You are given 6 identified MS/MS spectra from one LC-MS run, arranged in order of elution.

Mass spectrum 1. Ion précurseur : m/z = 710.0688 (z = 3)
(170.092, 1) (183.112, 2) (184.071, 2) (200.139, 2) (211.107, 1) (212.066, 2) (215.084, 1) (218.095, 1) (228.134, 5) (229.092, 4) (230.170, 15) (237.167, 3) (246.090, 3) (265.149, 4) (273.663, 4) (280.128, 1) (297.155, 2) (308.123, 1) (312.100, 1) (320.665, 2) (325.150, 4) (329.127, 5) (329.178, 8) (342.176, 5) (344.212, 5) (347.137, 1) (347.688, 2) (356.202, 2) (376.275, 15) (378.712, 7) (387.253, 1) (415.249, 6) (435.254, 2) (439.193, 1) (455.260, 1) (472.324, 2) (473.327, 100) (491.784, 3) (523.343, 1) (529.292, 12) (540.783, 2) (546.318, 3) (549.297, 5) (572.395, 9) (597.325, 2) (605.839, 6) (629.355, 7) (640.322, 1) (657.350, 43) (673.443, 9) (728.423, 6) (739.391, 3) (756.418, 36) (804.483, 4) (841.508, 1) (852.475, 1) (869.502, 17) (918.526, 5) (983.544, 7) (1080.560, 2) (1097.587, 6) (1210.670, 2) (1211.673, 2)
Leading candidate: [TMT6plex]-NANQVLNNLNMTVPK[TMT6plex]
Estimated confidence: high, 99%
Identified fragments:
(170.092, 1) [?] (183.112, 2) [?] (184.071, 2) [?] (200.139, 2) [int. QV-CO] (211.107, 1) [?] (212.066, 2) [?] (215.084, 1) [?] (218.095, 1) [int. NM-CO] (228.134, 5) [int. QV] (229.092, 4) [int. NN] (230.170, 15) [whole tag] (237.167, 3) [y2++] (246.090, 3) [int. NM] (265.149, 4) [?] (273.663, 4) [?] (280.128, 1) [?] (297.155, 2) [?] (308.123, 1) [?] (312.100, 1) [?] (320.665, 2) [?] (325.150, 4) [?] (329.127, 5) [int. NMT-H2O] (329.178, 8) [?] (342.176, 5) [int. NQV] (344.212, 5) [b1] (347.137, 1) [int. NMT] (347.688, 2) [?] (356.202, 2) [?] (376.275, 15) [y1] (378.712, 7) [?] (387.253, 1) [a2] (415.249, 6) [b2] (435.254, 2) [?] (439.193, 1) [?] (455.260, 1) [int. NQVL] (472.324, 2) [?] (473.327, 100) [y2] (491.784, 3) [?] (523.343, 1) [?] (529.292, 12) [b3] (540.783, 2) [?] (546.318, 3) [?] (549.297, 5) [?] (572.395, 9) [y3] (597.325, 2) [?] (605.839, 6) [?] (629.355, 7) [a4] (640.322, 1) [b4-NH3] (657.350, 43) [b4] (673.443, 9) [y4] (728.423, 6) [a5] (739.391, 3) [b5-NH3] (756.418, 36) [b5] (804.483, 4) [y5] (841.508, 1) [a6] (852.475, 1) [b6-NH3] (869.502, 17) [b6] (918.526, 5) [y6] (983.544, 7) [b7] (1080.560, 2) [b8-NH3] (1097.587, 6) [b8] (1210.670, 2) [b9] (1211.673, 2) [b9 iso1]

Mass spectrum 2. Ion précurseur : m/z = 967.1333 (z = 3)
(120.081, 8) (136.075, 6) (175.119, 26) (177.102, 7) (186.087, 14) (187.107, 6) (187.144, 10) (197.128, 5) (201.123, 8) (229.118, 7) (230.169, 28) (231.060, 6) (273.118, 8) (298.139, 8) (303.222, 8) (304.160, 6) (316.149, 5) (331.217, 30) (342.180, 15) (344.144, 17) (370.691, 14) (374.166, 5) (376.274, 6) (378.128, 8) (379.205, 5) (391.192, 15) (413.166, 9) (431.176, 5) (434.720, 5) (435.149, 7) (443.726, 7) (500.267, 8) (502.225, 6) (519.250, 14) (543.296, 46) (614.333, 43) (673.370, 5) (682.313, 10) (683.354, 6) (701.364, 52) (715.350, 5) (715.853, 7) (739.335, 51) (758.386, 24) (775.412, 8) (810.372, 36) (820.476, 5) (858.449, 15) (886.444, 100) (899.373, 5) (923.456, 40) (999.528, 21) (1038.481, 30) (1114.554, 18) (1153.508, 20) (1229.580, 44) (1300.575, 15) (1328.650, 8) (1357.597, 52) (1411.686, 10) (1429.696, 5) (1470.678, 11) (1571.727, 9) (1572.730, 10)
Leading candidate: [TMT6plex]-TPDASGQIDDVTLGFDDLAGYQSER
Estimated confidence: high, 99%
Identified fragments:
(120.081, 8) [imm(F)] (136.075, 6) [imm(Y)] (175.119, 26) [y1] (177.102, 7) [?] (186.087, 14) [int. GQ] (187.107, 6) [?] (187.144, 10) [?] (197.128, 5) [?] (201.123, 8) [int. VT] (229.118, 7) [int. ID] (230.169, 28) [whole tag] (231.060, 6) [int. DD] (273.118, 8) [int. SGQ] (298.139, 8) [int. DVT-H2O] (303.222, 8) [a1] (304.160, 6) [y2] (316.149, 5) [int. DVT] (331.217, 30) [b1] (342.180, 15) [?] (344.144, 17) [int. IDD] (370.691, 14) [?] (374.166, 5) [y3-NH3] (376.274, 6) [?] (378.128, 8) [int. FDD] (379.205, 5) [?] (391.192, 15) [y3] (413.166, 9) [?] (431.176, 5) [int. DDVT] (434.720, 5) [?] (435.149, 7) [int. GFDD] (443.726, 7) [?] (500.267, 8) [?] (502.225, 6) [y4-NH3] (519.250, 14) [y4] (543.296, 46) [b3] (614.333, 43) [b4] (673.370, 5) [a5] (682.313, 10) [y5] (683.354, 6) [b5-H2O] (701.364, 52) [b5] (715.350, 5) [?] (715.853, 7) [?] (739.335, 51) [y6] (758.386, 24) [b6] (775.412, 8) [?] (810.372, 36) [y7] (820.476, 5) [?] (858.449, 15) [a7] (886.444, 100) [b7] (899.373, 5) [?] (923.456, 40) [y8] (999.528, 21) [b8] (1038.481, 30) [y9] (1114.554, 18) [b9] (1153.508, 20) [y10] (1229.580, 44) [b10] (1300.575, 15) [y11] (1328.650, 8) [b11] (1357.597, 52) [y12] (1411.686, 10) [b12-H2O] (1429.696, 5) [b12] (1470.678, 11) [y13] (1571.727, 9) [y14] (1572.730, 10) [y14 iso1]

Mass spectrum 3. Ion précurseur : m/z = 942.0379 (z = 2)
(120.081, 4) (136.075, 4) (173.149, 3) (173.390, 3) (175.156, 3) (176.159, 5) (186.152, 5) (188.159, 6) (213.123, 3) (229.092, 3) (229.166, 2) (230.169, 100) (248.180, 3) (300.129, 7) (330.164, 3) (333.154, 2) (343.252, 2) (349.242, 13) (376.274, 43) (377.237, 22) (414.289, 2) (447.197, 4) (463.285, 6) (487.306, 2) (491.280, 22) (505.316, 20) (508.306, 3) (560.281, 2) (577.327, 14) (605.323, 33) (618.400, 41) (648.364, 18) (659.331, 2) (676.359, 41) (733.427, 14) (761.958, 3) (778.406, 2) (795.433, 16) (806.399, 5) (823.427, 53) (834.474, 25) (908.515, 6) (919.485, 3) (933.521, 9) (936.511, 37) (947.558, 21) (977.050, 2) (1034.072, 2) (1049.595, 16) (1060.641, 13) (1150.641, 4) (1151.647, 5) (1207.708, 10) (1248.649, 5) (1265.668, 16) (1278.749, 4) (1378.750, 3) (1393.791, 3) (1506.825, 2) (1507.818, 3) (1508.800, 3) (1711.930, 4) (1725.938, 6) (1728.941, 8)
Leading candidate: [TMT6plex]-FNNAFIITDIEK[TMT6plex]
Estimated confidence: high, 99%
Identified fragments:
(120.081, 4) [imm(F)] (136.075, 4) [?] (173.149, 3) [?] (173.390, 3) [?] (175.156, 3) [?] (176.159, 5) [?] (186.152, 5) [?] (188.159, 6) [?] (213.123, 3) [?] (229.092, 3) [int. NN] (229.166, 2) [?] (230.169, 100) [whole tag] (248.180, 3) [?] (300.129, 7) [int. NNA] (330.164, 3) [int. ITD] (333.154, 2) [int. NAF] (343.252, 2) [?] (349.242, 13) [a1] (376.274, 43) [y1] (377.237, 22) [b1] (414.289, 2) [?] (447.197, 4) [int. NNAF] (463.285, 6) [a2] (487.306, 2) [y2-H2O] (491.280, 22) [b2] (505.316, 20) [y2] (508.306, 3) [?] (560.281, 2) [?] (577.327, 14) [a3] (605.323, 33) [b3] (618.400, 41) [y3] (648.364, 18) [a4] (659.331, 2) [b4-NH3] (676.359, 41) [b4] (733.427, 14) [y4] (761.958, 3) [?] (778.406, 2) [?] (795.433, 16) [a5] (806.399, 5) [b5-NH3] (823.427, 53) [b5] (834.474, 25) [y5] (908.515, 6) [a6] (919.485, 3) [b6-NH3] (933.521, 9) [prec-NH3++] (936.511, 37) [b6] (947.558, 21) [y6] (977.050, 2) [?] (1034.072, 2) [?] (1049.595, 16) [b7] (1060.641, 13) [y7] (1150.641, 4) [b8] (1151.647, 5) [b8 iso1] (1207.708, 10) [y8] (1248.649, 5) [b9-NH3] (1265.668, 16) [b9] (1278.749, 4) [y9] (1378.750, 3) [b10] (1393.791, 3) [?] (1506.825, 2) [y11] (1507.818, 3) [y11 iso1] (1508.800, 3) [?] (1711.930, 4) [?] (1725.938, 6) [?] (1728.941, 8) [?]

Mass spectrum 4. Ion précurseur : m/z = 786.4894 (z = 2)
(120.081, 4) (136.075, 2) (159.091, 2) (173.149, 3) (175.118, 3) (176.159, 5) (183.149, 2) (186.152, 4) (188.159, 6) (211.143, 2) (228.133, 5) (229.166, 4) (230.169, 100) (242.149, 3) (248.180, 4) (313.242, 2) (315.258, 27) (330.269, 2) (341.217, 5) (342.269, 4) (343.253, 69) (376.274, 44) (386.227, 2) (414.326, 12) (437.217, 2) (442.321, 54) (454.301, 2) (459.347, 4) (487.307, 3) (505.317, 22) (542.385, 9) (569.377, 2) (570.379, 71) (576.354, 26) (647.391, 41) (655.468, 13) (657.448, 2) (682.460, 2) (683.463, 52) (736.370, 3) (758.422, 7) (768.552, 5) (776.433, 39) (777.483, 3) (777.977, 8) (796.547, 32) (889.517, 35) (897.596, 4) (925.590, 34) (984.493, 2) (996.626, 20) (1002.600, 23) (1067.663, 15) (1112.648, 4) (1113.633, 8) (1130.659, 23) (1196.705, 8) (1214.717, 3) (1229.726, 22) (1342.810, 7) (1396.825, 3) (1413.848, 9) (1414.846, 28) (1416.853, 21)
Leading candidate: [TMT6plex]-LVQLIEAAEK[TMT6plex]
Estimated confidence: high, 99%
Identified fragments:
(120.081, 4) [?] (136.075, 2) [?] (159.091, 2) [?] (173.149, 3) [?] (175.118, 3) [?] (176.159, 5) [?] (183.149, 2) [?] (186.152, 4) [?] (188.159, 6) [?] (211.143, 2) [?] (228.133, 5) [int. VQ] (229.166, 4) [?] (230.169, 100) [whole tag] (242.149, 3) [int. QL] (248.180, 4) [?] (313.242, 2) [?] (315.258, 27) [a1] (330.269, 2) [?] (341.217, 5) [int. VQL] (342.269, 4) [?] (343.253, 69) [b1] (376.274, 44) [y1] (386.227, 2) [?] (414.326, 12) [a2] (437.217, 2) [?] (442.321, 54) [b2] (454.301, 2) [int. VQLI] (459.347, 4) [?] (487.307, 3) [y2-H2O] (505.317, 22) [y2] (542.385, 9) [a3] (569.377, 2) [?] (570.379, 71) [b3] (576.354, 26) [y3] (647.391, 41) [y4] (655.468, 13) [a4] (657.448, 2) [?] (682.460, 2) [?] (683.463, 52) [b4] (736.370, 3) [?] (758.422, 7) [y5-H2O] (768.552, 5) [a5] (776.433, 39) [y5] (777.483, 3) [prec-H2O++] (777.977, 8) [prec-NH3++] (796.547, 32) [b5] (889.517, 35) [y6] (897.596, 4) [a6] (925.590, 34) [b6] (984.493, 2) [?] (996.626, 20) [b7] (1002.600, 23) [y7] (1067.663, 15) [b8] (1112.648, 4) [y8-H2O] (1113.633, 8) [y8-NH3] (1130.659, 23) [y8] (1196.705, 8) [b9] (1214.717, 3) [?] (1229.726, 22) [y9] (1342.810, 7) [?] (1396.825, 3) [?] (1413.848, 9) [?] (1414.846, 28) [?] (1416.853, 21) [?]

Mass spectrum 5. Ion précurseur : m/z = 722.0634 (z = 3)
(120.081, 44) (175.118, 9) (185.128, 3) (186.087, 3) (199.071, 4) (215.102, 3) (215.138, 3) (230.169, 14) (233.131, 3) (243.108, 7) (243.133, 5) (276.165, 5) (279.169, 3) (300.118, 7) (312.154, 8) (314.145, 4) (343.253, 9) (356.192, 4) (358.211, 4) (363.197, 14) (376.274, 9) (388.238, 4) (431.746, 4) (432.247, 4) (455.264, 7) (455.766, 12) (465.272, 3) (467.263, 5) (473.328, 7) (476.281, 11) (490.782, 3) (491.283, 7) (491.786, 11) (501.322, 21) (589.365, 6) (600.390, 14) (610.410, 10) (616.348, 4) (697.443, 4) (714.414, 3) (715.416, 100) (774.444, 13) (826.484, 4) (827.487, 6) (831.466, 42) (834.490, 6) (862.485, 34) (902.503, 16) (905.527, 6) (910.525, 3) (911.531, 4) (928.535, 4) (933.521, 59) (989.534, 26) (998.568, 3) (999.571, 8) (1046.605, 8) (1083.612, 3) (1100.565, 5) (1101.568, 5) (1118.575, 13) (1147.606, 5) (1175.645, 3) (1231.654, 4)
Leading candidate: [TMT6plex]-TGLVDFALESAGGQILSTR
Estimated confidence: high, 99%
Identified fragments:
(120.081, 44) [imm(F)] (175.118, 9) [y1] (185.128, 3) [int. AL] (186.087, 3) [int. GQ] (199.071, 4) [?] (215.102, 3) [int. VD] (215.138, 3) [int. LE-CO] (230.169, 14) [whole tag] (233.131, 3) [?] (243.108, 7) [int. GGQ] (243.133, 5) [int. LE] (276.165, 5) [y2] (279.169, 3) [?] (300.118, 7) [?] (312.154, 8) [?] (314.145, 4) [int. AGGQ] (343.253, 9) [?] (356.192, 4) [int. GGQI] (358.211, 4) [?] (363.197, 14) [y3] (376.274, 9) [?] (388.238, 4) [b2] (431.746, 4) [?] (432.247, 4) [?] (455.264, 7) [?] (455.766, 12) [?] (465.272, 3) [?] (467.263, 5) [?] (473.328, 7) [a3] (476.281, 11) [y4] (490.782, 3) [?] (491.283, 7) [?] (491.786, 11) [?] (501.322, 21) [b3] (589.365, 6) [y5] (600.390, 14) [b4] (610.410, 10) [?] (616.348, 4) [?] (697.443, 4) [?] (714.414, 3) [?] (715.416, 100) [b5] (774.444, 13) [y7] (826.484, 4) [?] (827.487, 6) [?] (831.466, 42) [y8] (834.490, 6) [a6] (862.485, 34) [b6] (902.503, 16) [y9] (905.527, 6) [a7] (910.525, 3) [?] (911.531, 4) [?] (928.535, 4) [?] (933.521, 59) [b7] (989.534, 26) [y10] (998.568, 3) [?] (999.571, 8) [?] (1046.605, 8) [b8] (1083.612, 3) [?] (1100.565, 5) [y11-H2O] (1101.568, 5) [y11-H2O iso1] (1118.575, 13) [y11] (1147.606, 5) [?] (1175.645, 3) [b9] (1231.654, 4) [y12]

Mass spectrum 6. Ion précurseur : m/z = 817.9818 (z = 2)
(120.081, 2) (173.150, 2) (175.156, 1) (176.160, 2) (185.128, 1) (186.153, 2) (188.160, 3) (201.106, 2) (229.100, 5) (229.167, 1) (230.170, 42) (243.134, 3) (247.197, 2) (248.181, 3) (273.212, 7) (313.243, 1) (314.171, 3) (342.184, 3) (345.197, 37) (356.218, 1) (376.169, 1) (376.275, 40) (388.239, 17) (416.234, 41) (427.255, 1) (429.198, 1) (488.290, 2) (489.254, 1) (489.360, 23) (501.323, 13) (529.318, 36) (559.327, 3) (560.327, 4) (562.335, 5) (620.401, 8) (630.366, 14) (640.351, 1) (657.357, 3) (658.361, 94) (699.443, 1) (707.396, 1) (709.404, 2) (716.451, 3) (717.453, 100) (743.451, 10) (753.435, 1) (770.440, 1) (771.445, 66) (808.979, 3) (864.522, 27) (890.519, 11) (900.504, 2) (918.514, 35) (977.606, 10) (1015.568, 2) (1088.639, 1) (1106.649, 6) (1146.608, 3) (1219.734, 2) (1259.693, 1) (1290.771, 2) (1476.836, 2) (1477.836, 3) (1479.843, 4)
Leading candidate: [TMT6plex]-DALELFPMLK[TMT6plex]
Estimated confidence: high, 99%
Identified fragments:
(120.081, 2) [imm(F)] (173.150, 2) [?] (175.156, 1) [?] (176.160, 2) [?] (185.128, 1) [int. AL] (186.153, 2) [?] (188.160, 3) [?] (201.106, 2) [int. PM-CO] (229.100, 5) [int. PM] (229.167, 1) [?] (230.170, 42) [whole tag] (243.134, 3) [int. LE] (247.197, 2) [?] (248.181, 3) [?] (273.212, 7) [?] (313.243, 1) [?] (314.171, 3) [int. ALE] (342.184, 3) [int. PML] (345.197, 37) [b1] (356.218, 1) [int. LEL] (376.169, 1) [int. FPM] (376.275, 40) [y1] (388.239, 17) [a2] (416.234, 41) [b2] (427.255, 1) [int. ALEL] (429.198, 1) [?] (488.290, 2) [?] (489.254, 1) [int. LFPM] (489.360, 23) [y2] (501.323, 13) [a3] (529.318, 36) [b3] (559.327, 3) [?] (560.327, 4) [?] (562.335, 5) [?] (620.401, 8) [y3] (630.366, 14) [a4] (640.351, 1) [b4-H2O] (657.357, 3) [?] (658.361, 94) [b4] (699.443, 1) [y4-H2O] (707.396, 1) [?] (709.404, 2) [?] (716.451, 3) [?] (717.453, 100) [y4] (743.451, 10) [a5] (753.435, 1) [b5-H2O] (770.440, 1) [?] (771.445, 66) [b5] (808.979, 3) [prec-H2O++] (864.522, 27) [y5] (890.519, 11) [a6] (900.504, 2) [b6-H2O] (918.514, 35) [b6] (977.606, 10) [y6] (1015.568, 2) [b7] (1088.639, 1) [y7-H2O] (1106.649, 6) [y7] (1146.608, 3) [b8] (1219.734, 2) [y8] (1259.693, 1) [b9] (1290.771, 2) [y9] (1476.836, 2) [?] (1477.836, 3) [?] (1479.843, 4) [?]

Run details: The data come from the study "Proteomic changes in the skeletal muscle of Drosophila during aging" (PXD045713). Sample from Drosophila melanogaster. Proteins were cut into peptides with trypsin. The measurements used Orbitrap Fusion as the mass spectrometer and HCD for fragmentation.